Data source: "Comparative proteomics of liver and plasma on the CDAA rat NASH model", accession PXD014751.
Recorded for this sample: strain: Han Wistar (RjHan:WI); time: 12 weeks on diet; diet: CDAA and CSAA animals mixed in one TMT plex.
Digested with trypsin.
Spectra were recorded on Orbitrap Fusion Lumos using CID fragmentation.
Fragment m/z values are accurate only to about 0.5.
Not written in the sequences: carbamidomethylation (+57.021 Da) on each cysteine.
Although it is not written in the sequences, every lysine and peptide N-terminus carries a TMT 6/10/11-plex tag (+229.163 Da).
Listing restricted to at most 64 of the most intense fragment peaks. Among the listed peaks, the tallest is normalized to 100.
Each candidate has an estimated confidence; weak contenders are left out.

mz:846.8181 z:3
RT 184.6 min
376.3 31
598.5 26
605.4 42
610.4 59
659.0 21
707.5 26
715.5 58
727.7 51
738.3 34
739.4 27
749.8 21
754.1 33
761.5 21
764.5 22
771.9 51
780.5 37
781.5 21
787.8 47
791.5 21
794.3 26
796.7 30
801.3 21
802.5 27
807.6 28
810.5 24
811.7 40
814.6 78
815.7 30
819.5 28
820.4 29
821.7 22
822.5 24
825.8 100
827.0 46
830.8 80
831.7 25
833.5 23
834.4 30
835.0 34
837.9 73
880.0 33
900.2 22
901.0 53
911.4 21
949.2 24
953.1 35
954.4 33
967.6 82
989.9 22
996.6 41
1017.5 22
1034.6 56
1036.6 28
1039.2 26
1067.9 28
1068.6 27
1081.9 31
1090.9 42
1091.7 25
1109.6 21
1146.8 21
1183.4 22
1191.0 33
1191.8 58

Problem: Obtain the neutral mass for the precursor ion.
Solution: It is 2537.432 Da, since (m/z − 1.00728) × 3 gives that value.

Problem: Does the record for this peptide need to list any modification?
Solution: Negative.

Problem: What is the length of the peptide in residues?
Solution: 15 residues in total.

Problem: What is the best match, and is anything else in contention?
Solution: FIDKEQPILSEFQEK 99%

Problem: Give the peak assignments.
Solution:
376.3	y1
780.5	y4
996.6	y6
1109.6	y7
967.6	y12^2+
1081.9	y14^2+
605.4	b3
610.4	b6^2+
659.0	b7^2+
715.5	b8^2+
771.9	b9^2+
880.0	b11^2+
781.5	y4 iso1

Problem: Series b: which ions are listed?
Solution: b3, b6, b7, b8, b9 and b11.

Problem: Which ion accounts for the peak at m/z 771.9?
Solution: The ion observed at m/z 771.9 is b9^2+. It represents the first 9 residues (FIDKEQPIL), charge 2+.